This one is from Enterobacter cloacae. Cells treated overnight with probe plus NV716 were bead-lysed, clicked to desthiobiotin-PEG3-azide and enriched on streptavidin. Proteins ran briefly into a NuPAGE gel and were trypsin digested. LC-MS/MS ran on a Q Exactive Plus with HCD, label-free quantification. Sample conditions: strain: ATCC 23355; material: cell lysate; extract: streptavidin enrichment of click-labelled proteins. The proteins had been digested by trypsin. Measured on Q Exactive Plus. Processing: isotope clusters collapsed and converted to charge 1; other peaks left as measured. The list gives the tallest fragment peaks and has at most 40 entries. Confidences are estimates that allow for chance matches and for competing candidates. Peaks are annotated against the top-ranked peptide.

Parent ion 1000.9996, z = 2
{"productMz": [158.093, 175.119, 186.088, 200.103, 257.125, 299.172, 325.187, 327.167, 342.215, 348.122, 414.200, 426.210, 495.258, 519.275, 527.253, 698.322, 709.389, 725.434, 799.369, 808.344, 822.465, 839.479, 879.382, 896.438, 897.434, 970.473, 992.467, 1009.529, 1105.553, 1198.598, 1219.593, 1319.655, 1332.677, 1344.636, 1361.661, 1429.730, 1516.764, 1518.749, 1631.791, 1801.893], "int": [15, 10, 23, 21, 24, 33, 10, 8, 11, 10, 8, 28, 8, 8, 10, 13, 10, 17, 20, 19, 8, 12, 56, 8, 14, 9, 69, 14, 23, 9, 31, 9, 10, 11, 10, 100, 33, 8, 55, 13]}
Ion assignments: y1-NH3 = 158.093; y1 = 175.119; int(QG) = 186.088; b2 = 200.103; b3 = 257.125; int(QGI) = 299.172; int(PLN) = 325.187; int(QGID) = 414.200; y4 = 519.275; y6 = 808.344; y7 = 879.382; y8 = 992.467; b10 = 1009.529; y9 = 1105.553; y10 = 1219.593; y11 = 1332.677; y12 = 1429.730; y13 = 1516.764; y14 = 1631.791; y16 = 1801.893
Assignment: AQGIDSPLNIIAC[Carbamidomethyl]ENMVR, very strong
Monoisotopic mass: 1999.9819 Da
Error: +1.4 ppm
Backbone bonds with an ion: 13 of 17
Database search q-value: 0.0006
Neutral mass: 1999.985 Da